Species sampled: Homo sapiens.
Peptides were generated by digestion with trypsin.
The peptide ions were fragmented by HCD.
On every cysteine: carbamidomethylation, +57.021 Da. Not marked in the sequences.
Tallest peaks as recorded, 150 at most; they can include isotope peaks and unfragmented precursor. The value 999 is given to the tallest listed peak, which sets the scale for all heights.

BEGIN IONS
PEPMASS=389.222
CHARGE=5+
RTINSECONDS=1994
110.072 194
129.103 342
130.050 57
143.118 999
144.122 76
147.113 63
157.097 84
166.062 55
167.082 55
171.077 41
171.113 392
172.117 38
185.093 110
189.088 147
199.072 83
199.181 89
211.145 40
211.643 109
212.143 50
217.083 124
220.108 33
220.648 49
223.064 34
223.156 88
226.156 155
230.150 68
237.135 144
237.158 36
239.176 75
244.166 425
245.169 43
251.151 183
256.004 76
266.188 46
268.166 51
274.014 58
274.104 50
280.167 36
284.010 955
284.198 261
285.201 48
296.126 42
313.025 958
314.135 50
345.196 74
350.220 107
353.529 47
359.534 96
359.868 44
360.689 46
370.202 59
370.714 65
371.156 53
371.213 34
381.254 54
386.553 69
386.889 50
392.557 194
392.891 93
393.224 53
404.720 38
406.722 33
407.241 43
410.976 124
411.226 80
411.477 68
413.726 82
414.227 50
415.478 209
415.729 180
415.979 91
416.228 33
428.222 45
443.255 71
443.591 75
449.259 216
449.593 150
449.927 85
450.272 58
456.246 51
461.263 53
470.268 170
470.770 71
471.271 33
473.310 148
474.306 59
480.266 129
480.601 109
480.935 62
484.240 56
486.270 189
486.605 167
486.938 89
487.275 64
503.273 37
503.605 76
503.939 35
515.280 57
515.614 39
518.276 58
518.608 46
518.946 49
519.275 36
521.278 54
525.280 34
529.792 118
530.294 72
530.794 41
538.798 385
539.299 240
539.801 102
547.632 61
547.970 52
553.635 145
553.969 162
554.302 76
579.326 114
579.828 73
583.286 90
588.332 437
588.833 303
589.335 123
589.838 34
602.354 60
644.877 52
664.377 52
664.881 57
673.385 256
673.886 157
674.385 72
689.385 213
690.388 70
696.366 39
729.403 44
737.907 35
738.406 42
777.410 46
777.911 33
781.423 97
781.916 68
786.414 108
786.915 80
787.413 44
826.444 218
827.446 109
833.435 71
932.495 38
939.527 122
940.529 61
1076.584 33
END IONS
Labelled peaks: 147.113: y1; 244.166: y2; 473.310: y4; 237.158: y4^2; 602.354: y5; 689.385: y6; 345.196: y6^2; 826.444: y7; 413.726: y7^2; 939.527: y8; 470.268: y8^2; 1076.584: y9; 538.798: y9^2; 359.534: y9^3; 588.332: y10^2; 392.557: y10^3; 644.877: y11^2; 673.385: y12^2; 449.259: y12^3; 737.907: y13^2; 781.423: y14^2; 553.635: y15^3; 171.113: b2; 284.198: b3; 381.254: b4; 129.103: y1-H2O; 226.156: y2-H2O; 404.720: y7-H2O^2; 461.263: y8-H2O^2; 529.792: y9-H2O^2; 579.326: y10-H2O^2; 664.377: y12-H2O^2; 266.188: b3-H2O; 450.272: b5-H2O; 143.118: a2; 157.097: internal PS-CO; 167.082: internal PS-H2O; 185.093: internal PS; 189.088: internal SE-CO; 199.072: internal SE-H2O; 211.145: internal LP; 217.083: internal SE; 223.156: internal HL-CO; 230.150: internal TK; 237.135: internal VH; 251.151: internal HL; 274.104: internal SEG; 296.126: internal PSE-H2O; 314.135: internal PSE; 350.220: internal IVH; 371.156: internal PSEG; 407.241: internal GIVH; 456.246: internal ETKP; 484.240: internal PSEGI; 487.275: internal VHLH; 110.072: immonium H; 144.122: a2 M+1; 172.117: b2 M+1; 245.169: y2 M+1; 285.201: b3 M+1; 359.868: y9^3 M+1; 392.891: y10^3 M+1; 393.224: y10^3 M+2; 414.227: y7^2 M+1; 449.593: y12^3 M+1; 449.927: y12^3 M+2; 470.770: y8^2 M+1; 471.271: y8^2 M+2; 530.294: y9-H2O^2 M+1; 530.794: y9-H2O^2 M+2; 539.299: y9^2 M+1; 539.801: y9^2 M+2; 553.969: y15^3 M+1; 554.302: y15^3 M+2; 579.828: y10-H2O^2 M+1; 588.833: y10^2 M+1; 589.335: y10^2 M+2; 589.838: y10^2 M+3; 664.881: y12-H2O^2 M+1; 673.886: y12^2 M+1; 674.385: y12^2 M+2; 690.388: y6 M+1; 738.406: y13^2 M+1; 827.446: y7 M+1; 940.529: y8 M+1
Suggested sequence: GLLPSEGIVHLHSETKPK - 99%
Theoretical neutral mass: 1941.0684 Da | Matched intensity: 63% | Bond coverage: 15 of 17 | Taxon: Homo sapiens